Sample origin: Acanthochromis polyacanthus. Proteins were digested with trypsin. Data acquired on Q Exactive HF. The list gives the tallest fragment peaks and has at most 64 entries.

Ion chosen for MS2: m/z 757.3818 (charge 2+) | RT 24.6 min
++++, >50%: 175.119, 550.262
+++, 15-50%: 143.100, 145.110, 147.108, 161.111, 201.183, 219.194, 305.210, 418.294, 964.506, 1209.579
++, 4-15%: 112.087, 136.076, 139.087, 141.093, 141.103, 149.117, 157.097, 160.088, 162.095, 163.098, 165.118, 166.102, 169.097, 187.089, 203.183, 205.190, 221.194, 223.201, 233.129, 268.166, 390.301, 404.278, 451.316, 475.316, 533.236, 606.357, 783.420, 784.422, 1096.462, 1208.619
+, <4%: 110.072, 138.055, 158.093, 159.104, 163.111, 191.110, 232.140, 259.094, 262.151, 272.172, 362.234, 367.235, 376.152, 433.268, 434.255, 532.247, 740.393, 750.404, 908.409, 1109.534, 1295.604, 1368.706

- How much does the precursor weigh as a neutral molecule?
  Multiplying (m/z − 1.00728) by 2 gives a neutral mass of 1512.749 Da.

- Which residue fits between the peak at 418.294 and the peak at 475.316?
  Difference 57.022, in line with glycine (G) (residue mass 57.021).

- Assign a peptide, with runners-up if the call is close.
  [+304.2054]-LGMGSVDPYDR
Confidence: high

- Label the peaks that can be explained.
  imm R-NH3: 112.09
imm Y: 136.08
y1-NH3: 158.09
y1: 175.12
cleaved tag: 305.21
internal DPY: 376.15
a1: 390.30
b1: 418.29
b2: 475.32
y4-H2O: 532.25
y4-NH3: 533.24
y4: 550.26
b3: 606.36
b5: 750.40
y8: 908.41
b7: 964.51
y10: 1096.46

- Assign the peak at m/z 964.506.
  You are looking at b7 at m/z 964.506, which corresponds to the first 7 residues (LGMGSVD), charge 1+.

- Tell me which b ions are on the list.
  b1, b2, b3, b5 and b7.

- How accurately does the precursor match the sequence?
  A theoretical m/z of 757.3847 puts the error at -3.9 ppm.